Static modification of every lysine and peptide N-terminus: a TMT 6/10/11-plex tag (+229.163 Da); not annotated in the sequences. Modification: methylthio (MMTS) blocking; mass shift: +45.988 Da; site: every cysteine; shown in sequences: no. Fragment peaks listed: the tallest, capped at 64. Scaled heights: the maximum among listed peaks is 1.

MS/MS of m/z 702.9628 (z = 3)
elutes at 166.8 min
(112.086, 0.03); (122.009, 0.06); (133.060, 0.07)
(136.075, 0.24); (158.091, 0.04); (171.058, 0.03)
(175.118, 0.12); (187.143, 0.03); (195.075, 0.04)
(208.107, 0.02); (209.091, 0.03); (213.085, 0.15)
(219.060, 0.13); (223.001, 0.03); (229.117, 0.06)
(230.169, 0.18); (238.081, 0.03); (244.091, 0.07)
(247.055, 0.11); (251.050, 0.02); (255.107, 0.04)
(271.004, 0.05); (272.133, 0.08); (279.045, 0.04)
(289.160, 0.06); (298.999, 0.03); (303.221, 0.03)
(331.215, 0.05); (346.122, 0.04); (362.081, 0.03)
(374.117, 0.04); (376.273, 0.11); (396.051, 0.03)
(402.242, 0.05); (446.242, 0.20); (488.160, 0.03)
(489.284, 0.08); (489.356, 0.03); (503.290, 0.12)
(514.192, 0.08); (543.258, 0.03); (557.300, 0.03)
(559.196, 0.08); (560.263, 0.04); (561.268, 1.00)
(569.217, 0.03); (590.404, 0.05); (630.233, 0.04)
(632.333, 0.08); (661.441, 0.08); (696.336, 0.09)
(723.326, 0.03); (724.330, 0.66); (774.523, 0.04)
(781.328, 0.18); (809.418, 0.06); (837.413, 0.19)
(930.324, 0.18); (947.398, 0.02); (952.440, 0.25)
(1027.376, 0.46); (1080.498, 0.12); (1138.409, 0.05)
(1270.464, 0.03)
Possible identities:
#1 TDDYLDQPCCETINR: 99%
Modifications: only the fixed ones
Chemical formula: C82[13C]4H136N21[15N]O31S4
Error: -3.0 ppm
Intensity explained: 80%
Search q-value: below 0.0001
Peak assignments: 112.086 -> imm R-17; 136.075 -> imm Y; 158.091 -> y1-17; 175.118 -> y1; 219.060 -> PC-28 internal; 229.117 -> LD internal; 230.169 -> whole tag; 244.091 -> DQ internal; 247.055 -> PC internal; 251.050 -> CE-28 internal; 271.004 -> CC-28 internal; 272.133 -> y2-17; 279.045 -> CE internal; 289.160 -> y2; 298.999 -> CC internal; 303.221 -> a1; 331.215 -> b1; 396.051 -> PCC internal; 402.242 -> y3; 446.242 -> b2; 503.290 -> y4; 514.192 -> y8^2+; 543.258 -> b3-18; 561.268 -> b3; 569.217 -> y9-18^2+; 632.333 -> y5; 696.336 -> a4; 724.330 -> b4; 781.328 -> y6; 809.418 -> a5; 837.413 -> b5; 930.324 -> y7; 952.440 -> b6; 1027.376 -> y8; 1080.498 -> b7; 1138.409 -> y9-17; 1270.464 -> y10

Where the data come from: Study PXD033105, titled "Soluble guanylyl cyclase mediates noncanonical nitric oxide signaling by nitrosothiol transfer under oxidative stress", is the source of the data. The study covers Mus musculus and Rattus norvegicus. The peptides result from digestion with trypsin. For these measurements the instrument was Q Exactive HF.